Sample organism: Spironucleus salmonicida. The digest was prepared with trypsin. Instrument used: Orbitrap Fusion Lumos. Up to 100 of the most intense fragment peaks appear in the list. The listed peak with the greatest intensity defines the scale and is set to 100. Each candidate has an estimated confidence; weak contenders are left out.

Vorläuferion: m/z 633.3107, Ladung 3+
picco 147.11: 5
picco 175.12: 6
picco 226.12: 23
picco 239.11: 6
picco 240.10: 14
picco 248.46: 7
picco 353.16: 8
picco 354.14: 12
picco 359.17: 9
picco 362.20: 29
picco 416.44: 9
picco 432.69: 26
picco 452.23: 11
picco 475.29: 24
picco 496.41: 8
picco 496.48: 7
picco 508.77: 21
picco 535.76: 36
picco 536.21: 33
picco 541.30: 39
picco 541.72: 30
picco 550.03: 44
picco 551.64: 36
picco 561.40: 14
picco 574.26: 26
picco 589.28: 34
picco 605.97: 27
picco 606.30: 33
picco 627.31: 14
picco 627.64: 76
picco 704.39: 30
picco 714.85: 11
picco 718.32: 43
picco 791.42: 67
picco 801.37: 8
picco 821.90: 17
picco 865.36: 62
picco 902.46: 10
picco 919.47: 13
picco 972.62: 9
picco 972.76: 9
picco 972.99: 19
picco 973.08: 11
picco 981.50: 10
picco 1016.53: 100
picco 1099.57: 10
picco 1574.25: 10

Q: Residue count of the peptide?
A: Residues: 16.

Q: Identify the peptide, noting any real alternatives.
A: QQNVHQM[Oxidation]PQSTQISQK [very high]

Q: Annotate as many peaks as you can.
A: y_9+ (1016.53), p-NH3+++ (627.64), y_7+ (791.42), b_7-NH3+ (865.36), b_6-NH3+ (718.32), b_5-H2O+ (589.28), y_6+ (704.39), y_3+ (362.20), b_7-H2O++ (432.69), y_4+ (475.29), int. PQ (226.12), y_9++ (508.77), p-H2O+++ (627.31), b_2-NH3+ (240.10), y_8+ (919.47), b_3-NH3+ (354.14), b_4-H2O+ (452.23), y_12++ (714.85), y_8-NH3+ (902.46), y_10-CH4SO+ (1099.57), b_6-H2O++ (359.17), b_3-H2O+ (353.16), b_2-H2O+ (239.11), y_1+ (147.11)

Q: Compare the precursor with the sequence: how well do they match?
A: Error in ppm: -0.5 (calculated m/z 633.3110).

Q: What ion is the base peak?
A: The ion y_9+ gives the peak at m/z 1016.53; it corresponds to the last 9 residues (PQSTQISQK), charge 1+.

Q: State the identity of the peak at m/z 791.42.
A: The m/z 791.42 peak is y_7+, meaning the last 7 residues (STQISQK), charge 1+.

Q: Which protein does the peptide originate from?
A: Uncharacterized protein (SS50377_21574, A0A9P8S0D0), residues 1055 to 1070 (other genes whose proteins hold it: 2).